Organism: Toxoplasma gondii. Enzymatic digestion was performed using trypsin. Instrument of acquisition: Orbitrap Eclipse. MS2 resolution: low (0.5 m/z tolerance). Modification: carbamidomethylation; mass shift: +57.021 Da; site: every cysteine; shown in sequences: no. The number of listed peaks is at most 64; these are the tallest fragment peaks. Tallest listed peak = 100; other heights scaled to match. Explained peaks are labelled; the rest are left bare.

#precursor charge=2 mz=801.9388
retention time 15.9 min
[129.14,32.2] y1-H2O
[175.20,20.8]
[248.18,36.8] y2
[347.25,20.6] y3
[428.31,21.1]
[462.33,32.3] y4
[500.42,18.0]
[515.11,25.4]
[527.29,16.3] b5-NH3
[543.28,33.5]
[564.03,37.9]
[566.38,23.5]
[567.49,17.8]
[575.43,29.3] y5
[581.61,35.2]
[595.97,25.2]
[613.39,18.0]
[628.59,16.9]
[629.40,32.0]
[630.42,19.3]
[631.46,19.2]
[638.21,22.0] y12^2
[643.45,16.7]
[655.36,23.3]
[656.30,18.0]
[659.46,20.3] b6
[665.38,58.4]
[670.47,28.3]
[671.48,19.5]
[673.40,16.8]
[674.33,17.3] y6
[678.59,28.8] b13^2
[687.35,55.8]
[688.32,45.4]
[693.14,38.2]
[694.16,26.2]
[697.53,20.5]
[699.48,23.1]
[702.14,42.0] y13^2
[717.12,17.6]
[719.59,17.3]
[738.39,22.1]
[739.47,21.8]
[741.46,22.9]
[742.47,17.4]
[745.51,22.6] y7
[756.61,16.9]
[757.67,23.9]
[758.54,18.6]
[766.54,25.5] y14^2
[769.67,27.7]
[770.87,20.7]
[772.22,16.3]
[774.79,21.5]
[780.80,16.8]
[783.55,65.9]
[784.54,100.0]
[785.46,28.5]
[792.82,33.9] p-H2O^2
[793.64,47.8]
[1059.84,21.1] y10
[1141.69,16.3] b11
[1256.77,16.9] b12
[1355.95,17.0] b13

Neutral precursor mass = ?
Computed: 1601.863 Da. Method: (m/z − 1.00728) × 2.

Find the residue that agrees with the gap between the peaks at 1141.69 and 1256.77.
The difference is 115.08, which corresponds to aspartate (D), residue mass 115.03.

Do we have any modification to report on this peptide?
No, nothing to report.

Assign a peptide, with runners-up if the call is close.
{"AEQSKDKAAVIDVTK": 0.99}